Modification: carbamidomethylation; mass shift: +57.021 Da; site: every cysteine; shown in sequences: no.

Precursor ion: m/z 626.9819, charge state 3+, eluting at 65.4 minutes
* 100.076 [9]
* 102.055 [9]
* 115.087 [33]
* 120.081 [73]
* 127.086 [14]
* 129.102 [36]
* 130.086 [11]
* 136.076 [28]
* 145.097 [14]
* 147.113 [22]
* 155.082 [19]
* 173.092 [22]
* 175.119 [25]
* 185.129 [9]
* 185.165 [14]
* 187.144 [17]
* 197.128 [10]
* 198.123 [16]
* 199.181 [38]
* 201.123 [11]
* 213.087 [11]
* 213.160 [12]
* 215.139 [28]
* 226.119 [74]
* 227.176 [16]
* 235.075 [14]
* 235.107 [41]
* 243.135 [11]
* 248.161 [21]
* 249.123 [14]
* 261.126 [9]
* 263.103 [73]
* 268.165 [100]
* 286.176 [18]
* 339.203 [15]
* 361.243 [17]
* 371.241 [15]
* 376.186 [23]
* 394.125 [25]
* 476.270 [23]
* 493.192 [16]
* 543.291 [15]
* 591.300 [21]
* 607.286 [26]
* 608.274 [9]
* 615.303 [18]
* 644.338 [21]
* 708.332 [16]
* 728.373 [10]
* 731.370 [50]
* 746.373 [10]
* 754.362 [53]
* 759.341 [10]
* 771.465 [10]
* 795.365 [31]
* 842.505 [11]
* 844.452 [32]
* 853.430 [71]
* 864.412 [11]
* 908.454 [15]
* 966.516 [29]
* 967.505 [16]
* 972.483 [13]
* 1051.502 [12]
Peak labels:
  102.055 imm(E)
  175.119 y_1
  215.139 a_2
  243.135 b_2
  371.241 y_3-CH4SO
  543.291 y_5-CH4SO
  607.286 y_5
  644.338 y_6-CH4SO
  708.332 y_6
  728.373 b_7-H2O
  731.370 y_7-CH4SO
  746.373 b_7
  795.365 y_7
  844.452 y_8-CH4SO
  908.454 y_8
Likeliest peptide: IESM[+15.9949]LGVPQLSTGDM[+15.9949]LR - highly likely
Modified residues: oxidation on M4 and oxidation on M15 | Formula: C78H135N21O28S2 | Calculated mass: 1877.9227 Da | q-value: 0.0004 | Protein match: Adenylate kinase active site lid domain-containing protein (PTTT1_LOCUS12853, A0A8J9T915) | Position in protein: 18-34 | Taxon: Phaeodactylum tricornutum | Measured neutral mass: 1877.924 Da | Order taken from the database: I1-E2, S3-V7, P8-Q9, G13-L16
Probable co-eluting peptide: ATLIVYDDLTK, charge 2, m/z 626.35; its peaks: y_1 147.113, b_2 173.092, y_2 248.161, b_3 286.176, y_3 361.243, y_4 476.270, y_5 591.300, y_6 754.362, y_7 853.430, y_8 966.516

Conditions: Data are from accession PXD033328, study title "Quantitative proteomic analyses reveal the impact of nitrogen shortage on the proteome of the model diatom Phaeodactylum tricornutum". Organism: Phaeodactylum tricornutum. Experimental condition: strain: Pt1 CCMP2561; material: cells; time: 7 days. Proteolytic enzyme: trypsin. Setup: Q Exactive HF, HCD.